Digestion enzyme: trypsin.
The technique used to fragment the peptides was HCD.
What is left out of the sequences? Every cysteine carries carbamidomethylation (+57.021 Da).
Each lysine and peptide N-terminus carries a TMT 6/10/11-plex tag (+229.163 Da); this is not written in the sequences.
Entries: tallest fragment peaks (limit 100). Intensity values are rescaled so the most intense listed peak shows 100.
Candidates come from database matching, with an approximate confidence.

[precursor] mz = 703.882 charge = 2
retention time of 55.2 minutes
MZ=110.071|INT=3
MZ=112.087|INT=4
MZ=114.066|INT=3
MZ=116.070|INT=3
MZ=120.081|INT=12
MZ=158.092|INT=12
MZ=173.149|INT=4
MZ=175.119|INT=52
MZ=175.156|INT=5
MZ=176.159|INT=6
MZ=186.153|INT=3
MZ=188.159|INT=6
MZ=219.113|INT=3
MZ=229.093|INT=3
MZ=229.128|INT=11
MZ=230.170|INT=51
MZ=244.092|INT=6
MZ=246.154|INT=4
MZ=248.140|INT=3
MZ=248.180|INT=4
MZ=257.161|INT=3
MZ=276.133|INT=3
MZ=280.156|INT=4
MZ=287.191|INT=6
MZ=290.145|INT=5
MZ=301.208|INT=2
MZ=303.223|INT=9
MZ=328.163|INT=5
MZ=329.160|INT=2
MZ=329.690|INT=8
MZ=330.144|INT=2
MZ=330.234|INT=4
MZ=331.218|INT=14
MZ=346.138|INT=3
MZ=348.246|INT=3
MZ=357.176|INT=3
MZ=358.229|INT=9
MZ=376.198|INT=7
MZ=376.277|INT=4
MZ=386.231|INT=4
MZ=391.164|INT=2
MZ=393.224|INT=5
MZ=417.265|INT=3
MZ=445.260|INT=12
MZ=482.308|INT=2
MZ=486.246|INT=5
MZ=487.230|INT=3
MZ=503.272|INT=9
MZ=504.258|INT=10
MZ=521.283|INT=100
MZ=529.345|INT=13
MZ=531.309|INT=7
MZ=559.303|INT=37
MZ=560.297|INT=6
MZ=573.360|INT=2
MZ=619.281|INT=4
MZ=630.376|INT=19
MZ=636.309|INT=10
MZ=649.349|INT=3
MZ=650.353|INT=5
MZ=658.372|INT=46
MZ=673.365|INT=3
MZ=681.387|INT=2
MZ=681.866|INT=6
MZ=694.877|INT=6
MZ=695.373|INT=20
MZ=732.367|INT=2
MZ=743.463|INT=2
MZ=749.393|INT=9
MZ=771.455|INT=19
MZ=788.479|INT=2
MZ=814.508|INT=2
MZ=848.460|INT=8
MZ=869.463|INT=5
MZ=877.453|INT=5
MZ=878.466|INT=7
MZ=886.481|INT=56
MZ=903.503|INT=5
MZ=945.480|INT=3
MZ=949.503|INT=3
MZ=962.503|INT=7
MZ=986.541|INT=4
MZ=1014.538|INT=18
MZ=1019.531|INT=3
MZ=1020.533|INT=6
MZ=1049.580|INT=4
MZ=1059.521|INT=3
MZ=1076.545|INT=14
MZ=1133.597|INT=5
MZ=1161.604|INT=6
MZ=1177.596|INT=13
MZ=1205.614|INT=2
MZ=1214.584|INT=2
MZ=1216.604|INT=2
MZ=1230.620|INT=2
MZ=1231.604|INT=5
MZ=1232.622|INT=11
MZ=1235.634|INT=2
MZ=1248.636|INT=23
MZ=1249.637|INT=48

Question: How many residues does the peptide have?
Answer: It has 10 residues.

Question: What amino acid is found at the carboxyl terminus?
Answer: Arginine, written R.

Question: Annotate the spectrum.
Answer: 175.12: y1 +R, 246.15: y2 +A, 393.22: y3 +F, 521.28: y4 +Q, 636.31: y5 +D, 749.39: y6 +I, 848.46: y7 +V, 962.50: y8 +N, 1076.55: y9 +N, 331.22: b1 +T, 445.26: b2 +N, 559.30: b3 +N, 658.37: b4 +V, 771.46: b5 +I, 886.48: b6 +D, 1014.54: b7 +Q, 1161.60: b8 +F, 158.09: y1-NH3, 229.13: y2-NH3, 376.20: y3-NH3, 503.27: y4-H2O, 504.26: y4-NH3, 619.28: y5-NH3, 732.37: y6-NH3, 945.48: y8-NH3, 1059.52: y9-NH3, 869.46: b6-NH3, 303.22: a1, 417.27: a2, 531.31: a3, 630.38: a4, 743.46: a5, 986.54: a7, 694.88: prec-H2O 2+, 695.37: prec-NH3 2+, 219.11: internal FA, 229.09: internal NN, 244.09: internal DQ, 248.14: internal QF-CO, 276.13: internal QF, 328.16: internal NNV, 357.18: internal IDQ, 391.16: internal DQF, 112.09: R-NH3 immonium, 120.08: F immonium, 230.17: whole tag

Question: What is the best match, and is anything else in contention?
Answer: TNNVIDQFAR, probability 99%

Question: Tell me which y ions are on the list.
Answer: y1, y2, y3, y4, y5, y6, y7, y8 and y9.

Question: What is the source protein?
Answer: Protein O-mannosyl-transferase TMEM260 (Tmem260, Q8BMD6, Mus musculus), residues 411 to 420.

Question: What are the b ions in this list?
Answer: b1, b2, b3, b4, b5, b6, b7 and b8.

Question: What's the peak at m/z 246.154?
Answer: The signal at m/z 246.154 is annotated y2: the last 2 residues (AR), charge 1+.